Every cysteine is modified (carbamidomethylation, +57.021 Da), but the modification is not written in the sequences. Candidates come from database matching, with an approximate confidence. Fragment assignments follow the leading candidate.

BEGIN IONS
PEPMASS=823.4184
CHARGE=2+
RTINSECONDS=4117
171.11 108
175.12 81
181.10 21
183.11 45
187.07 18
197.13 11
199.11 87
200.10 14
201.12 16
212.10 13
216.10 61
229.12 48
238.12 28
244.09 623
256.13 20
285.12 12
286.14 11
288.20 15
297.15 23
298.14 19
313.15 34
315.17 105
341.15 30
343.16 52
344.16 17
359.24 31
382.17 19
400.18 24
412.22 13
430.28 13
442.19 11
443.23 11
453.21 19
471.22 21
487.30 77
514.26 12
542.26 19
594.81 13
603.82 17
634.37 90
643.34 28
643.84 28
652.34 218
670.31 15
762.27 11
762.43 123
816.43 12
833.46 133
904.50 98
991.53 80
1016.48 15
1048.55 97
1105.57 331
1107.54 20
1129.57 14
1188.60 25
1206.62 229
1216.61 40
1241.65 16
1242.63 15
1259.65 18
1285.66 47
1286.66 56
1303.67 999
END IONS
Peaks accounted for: y1 175.12, y2 288.20, y3 359.24, y4 430.28, y5 487.30, y6 634.37, y7 762.43, y8 833.46, y9 904.50, y10 991.53, y11 1048.55, y12 1105.57, y13 1206.62, y13(2+) 603.82, y14 1303.67, y14(2+) 652.34, b3 244.09, b4 343.16, y8-NH3 816.43, y13-H2O(2+) 594.81, y14-H2O 1285.66, y14-NH3 1286.66, y14-H2O(2+) 643.34, a3 216.10, a4 315.17, internal-PT-CO 171.11, internal-PT-H2O 181.10, internal-GE 187.07, internal-VP 197.13, internal-PT 199.11, internal-AQ 200.10, internal-EV-CO 201.12, internal-EV 229.12, internal-PTG-H2O 238.12, internal-PTG 256.13, internal-GEV 286.14, internal-PTGG 313.15, internal-PTGGS 400.18, internal-PTGGSA 471.22, y14-H2O(2+) 13C 643.84
Peptide: GGEVPTGGSAAQFGAAIR - almost certain, 99%
Modifications: none; Calculated mass: 1644.8220 Da; Explained intensity: 90%; Backbone bonds with an ion: 15 of 17; From protein: Extra-cytoplasmic Solute Receptor (bug, Q1LSG4); Protein positions: 328-345; Precursor neutral mass: 1644.822 Da; Order not shown by the fragments: G1-E3

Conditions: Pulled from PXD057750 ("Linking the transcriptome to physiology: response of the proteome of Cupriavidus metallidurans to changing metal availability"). The biological material was derived from Cupriavidus metallidurans CH34. Sample details: medium: Tris-buffered mineral salt medium with sodium gluconate. Proteins were cut into peptides with trypsin. Acquired on Orbitrap Exploris 480 with HCD.